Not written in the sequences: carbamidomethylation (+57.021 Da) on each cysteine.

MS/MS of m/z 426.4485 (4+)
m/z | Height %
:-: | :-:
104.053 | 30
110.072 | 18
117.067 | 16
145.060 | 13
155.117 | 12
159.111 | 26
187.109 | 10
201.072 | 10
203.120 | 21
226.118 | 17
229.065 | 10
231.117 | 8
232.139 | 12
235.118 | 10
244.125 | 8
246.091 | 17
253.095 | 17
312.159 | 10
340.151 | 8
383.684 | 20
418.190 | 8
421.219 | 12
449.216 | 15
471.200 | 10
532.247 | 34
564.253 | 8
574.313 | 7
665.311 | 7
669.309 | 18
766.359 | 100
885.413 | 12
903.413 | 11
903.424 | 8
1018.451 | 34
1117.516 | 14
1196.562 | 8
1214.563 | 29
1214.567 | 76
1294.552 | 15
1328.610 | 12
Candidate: GSVMNPVDHPHGGGEGR
Assignment confidence: 0.99
Alternatives: none
PTMs: none
Monoisotopic mass: 1701.7642 Da
Share of listed intensity explained: 81%
Backbone bonds with an ion: 11 of 16
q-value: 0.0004
Protein: Large ribosomal subunit protein uL2 (rplB, Q6HPQ5)
Species: Bacillus thuringiensis
Observed mass: 1701.765 Da
Residues the ladder does not order: G1-S2, G12-E15, G16-R17
Fragment assignments:
- y8, 766.359
- y12, 1214.567
- y6, 532.247
- y10, 1018.451
- imm M, 104.053
- int. SV-28, 159.111
- int. VM-28, 203.120
- y8^2+, 383.684
- imm H, 110.072
- y7, 669.309
- int. MN, 246.091
- int. DH, 253.095
- b3-18, 226.118
- a2, 117.067
- int. PVDH, 449.216
- y11, 1117.516
- b2, 145.060
- y13, 1328.610
- y2, 232.139
- y9-18, 885.413
- y9, 903.413
- b5-18, 471.200
- int. SV, 187.109
- int. HP, 235.118
- int. VM, 231.117
- y10^3+, 340.151
- y12-18, 1196.562
- b3, 244.125

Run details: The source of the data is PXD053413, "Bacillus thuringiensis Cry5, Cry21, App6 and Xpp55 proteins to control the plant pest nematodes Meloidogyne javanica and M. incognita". The sample was sourced from Bacillus thuringiensis. The enzyme used for digestion was trypsin. The measurements were made on TripleTOF 6600.